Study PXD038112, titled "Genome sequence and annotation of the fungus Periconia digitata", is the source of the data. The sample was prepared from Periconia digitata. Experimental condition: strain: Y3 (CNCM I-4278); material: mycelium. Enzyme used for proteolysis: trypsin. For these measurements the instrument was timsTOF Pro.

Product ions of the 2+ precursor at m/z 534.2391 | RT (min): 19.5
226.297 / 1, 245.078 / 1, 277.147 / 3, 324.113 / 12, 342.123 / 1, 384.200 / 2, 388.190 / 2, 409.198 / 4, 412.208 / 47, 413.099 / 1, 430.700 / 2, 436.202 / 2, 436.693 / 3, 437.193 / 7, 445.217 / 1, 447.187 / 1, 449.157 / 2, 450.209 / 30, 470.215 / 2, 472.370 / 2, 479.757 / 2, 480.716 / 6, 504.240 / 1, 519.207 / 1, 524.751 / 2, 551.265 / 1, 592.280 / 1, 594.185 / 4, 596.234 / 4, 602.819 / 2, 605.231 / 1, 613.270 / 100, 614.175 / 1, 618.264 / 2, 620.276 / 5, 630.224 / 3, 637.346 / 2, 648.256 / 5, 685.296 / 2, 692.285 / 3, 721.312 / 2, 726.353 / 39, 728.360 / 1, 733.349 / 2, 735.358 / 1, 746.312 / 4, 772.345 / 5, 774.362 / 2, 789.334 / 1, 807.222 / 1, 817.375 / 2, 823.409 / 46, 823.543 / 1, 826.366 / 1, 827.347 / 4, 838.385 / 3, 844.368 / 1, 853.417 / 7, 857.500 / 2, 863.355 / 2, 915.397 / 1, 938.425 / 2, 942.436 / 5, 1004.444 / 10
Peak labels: 450.209 y4; 613.270 y5 +Y; 726.353 y6 +L; 823.409 y7 +P; 412.208 y7++; 938.425 y8 +D; 245.078 b2 +ED; 342.123 b3 +P; 618.264 b5 +LY; 596.234 y5-NH3; 324.113 b3-H2O; 437.193 b4-H2O
Assignment: EDPLYMGSR
Estimated probability: 0.99
Runners-up: none in contention
Elemental formula: C45H70N12O16S
Theoretical neutral mass: 1066.4753 Da
Error: -10.9 ppm
Bond coverage: 5 of 8
Protein match: Malic enzyme (PDIGIT_LOCUS8353, A0A9W4UGG4)
Position in protein: 238-246
Species: Periconia digitata
Stretches of unproven order: M6-R9